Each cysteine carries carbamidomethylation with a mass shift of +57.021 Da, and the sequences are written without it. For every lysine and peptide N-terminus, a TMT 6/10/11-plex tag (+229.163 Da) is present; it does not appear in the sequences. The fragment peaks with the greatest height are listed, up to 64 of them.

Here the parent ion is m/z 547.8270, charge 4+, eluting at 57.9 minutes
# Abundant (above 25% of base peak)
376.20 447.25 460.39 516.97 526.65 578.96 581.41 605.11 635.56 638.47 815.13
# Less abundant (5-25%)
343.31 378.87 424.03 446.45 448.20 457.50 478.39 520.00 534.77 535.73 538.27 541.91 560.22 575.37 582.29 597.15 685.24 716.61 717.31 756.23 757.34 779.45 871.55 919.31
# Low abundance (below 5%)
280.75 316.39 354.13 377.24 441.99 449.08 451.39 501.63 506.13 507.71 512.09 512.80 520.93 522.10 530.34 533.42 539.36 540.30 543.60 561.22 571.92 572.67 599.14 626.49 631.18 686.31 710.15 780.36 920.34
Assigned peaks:
ion	m/z
y_1	376.20
y_1 isotope	377.24
b_5^2	378.87
y_2	447.25
y_2 isotope	448.20
y_11^3	478.39
y_8^2	535.73
y_3	560.22
y_3 isotope	561.22
y_9^2	578.96
y_4	631.18
y_10^2	635.56
b_9^2	638.47
b_4	685.24
b_4 isotope	686.31
y_11^2	717.31
b_5	756.23
b_5 isotope	757.34
b_12^2	779.45
b_13^2	815.13
b_14^2	871.55
b_6	919.31
b_6 isotope	920.34
Match: LVQDAYLSRPGQALAK (firm, 99%)
Modifications: only the fixed ones; Elemental formula: C93[13C]8H168N24[15N]2O27; Intensity explained: 52%; Protein: Plexin-A1 (Plxna1, P70206); Position in protein: 309-324; Organism: Mus musculus; Neutral mass: 2187.279 Da

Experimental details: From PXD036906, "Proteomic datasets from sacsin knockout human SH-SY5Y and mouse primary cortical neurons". Sample from Mus musculus. Digested with trypsin. Fragmentation: CID. Low-resolution MS/MS; allow 0.5 m/z on fragment masses.